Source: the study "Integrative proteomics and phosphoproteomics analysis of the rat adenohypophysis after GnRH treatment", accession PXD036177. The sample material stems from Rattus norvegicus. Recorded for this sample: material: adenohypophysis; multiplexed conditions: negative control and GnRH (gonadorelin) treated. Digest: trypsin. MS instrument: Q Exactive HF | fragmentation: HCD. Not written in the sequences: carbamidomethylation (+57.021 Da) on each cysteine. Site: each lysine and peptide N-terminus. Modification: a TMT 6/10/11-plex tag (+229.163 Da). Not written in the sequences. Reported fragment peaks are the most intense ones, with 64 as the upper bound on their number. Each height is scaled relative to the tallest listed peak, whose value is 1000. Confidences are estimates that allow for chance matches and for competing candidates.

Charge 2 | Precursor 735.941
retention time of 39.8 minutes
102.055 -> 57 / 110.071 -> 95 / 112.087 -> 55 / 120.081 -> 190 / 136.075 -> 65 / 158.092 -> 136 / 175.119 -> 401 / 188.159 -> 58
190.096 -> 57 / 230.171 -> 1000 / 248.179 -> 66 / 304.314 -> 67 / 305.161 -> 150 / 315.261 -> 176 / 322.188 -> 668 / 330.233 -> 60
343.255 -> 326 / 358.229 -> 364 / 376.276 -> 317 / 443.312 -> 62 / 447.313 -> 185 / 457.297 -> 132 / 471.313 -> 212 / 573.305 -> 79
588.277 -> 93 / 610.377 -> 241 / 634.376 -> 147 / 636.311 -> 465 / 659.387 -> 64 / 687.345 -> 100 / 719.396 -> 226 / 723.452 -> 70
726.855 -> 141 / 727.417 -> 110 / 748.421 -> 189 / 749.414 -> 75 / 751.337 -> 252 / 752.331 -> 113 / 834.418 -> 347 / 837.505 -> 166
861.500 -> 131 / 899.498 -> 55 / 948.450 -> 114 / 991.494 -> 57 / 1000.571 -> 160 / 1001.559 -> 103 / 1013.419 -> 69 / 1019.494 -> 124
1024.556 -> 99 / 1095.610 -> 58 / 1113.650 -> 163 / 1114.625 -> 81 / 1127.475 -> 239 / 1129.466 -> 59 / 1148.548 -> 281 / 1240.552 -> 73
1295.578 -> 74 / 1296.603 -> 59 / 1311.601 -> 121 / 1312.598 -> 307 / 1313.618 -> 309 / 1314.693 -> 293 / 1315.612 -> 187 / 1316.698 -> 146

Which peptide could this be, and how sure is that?
#1 QLYNIYAK (0.99)

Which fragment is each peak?
136.075 imm(Y)
230.171 tag ion
330.233 a1
358.229 b1
376.276 y1
447.313 y2
471.313 b2
610.377 y3
634.376 b3
748.421 b4
837.505 y5
861.500 b5
1000.571 y6
1024.556 b6
1095.610 b7
1113.650 y7

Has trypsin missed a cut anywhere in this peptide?
No, none.

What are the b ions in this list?
b1, b2, b3, b4, b5, b6 and b7.